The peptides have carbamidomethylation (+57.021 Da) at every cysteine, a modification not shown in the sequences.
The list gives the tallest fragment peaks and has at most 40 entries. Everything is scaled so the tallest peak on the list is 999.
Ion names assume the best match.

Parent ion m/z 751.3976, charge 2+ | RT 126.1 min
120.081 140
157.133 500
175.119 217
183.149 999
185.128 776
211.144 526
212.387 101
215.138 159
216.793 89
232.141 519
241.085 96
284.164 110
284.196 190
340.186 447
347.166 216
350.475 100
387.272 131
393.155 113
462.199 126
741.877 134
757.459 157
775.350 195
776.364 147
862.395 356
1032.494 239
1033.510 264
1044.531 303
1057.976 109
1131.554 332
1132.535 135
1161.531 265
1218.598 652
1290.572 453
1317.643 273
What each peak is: 175.12 -> y1 | 387.27 -> y3 | 757.46 -> y6 | 1044.53 -> y9 | 1131.55 -> y10 | 1218.60 -> y11 | 1317.64 -> y12 | 185.13 -> b2 | 284.20 -> b3 | 157.13 -> a2
Ranking:
* AIVSSGDDQLEIVR, 0.99
Calculated mass: 1500.7784 Da | Bonds covered: 7 of 13 | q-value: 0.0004 | Organism: Physcomitrium patens

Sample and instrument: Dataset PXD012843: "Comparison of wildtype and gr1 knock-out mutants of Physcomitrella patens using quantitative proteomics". Species: Physcomitrium patens. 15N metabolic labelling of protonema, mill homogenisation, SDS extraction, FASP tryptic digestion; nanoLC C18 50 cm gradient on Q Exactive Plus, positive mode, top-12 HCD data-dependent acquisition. Experimental condition: material: protonema; treatment: low light; mixed genotypes: wild type background (plastid roGFP2 sensor line) and gr1 knockout. Proteolysis: trypsin. Fragmentation = HCD.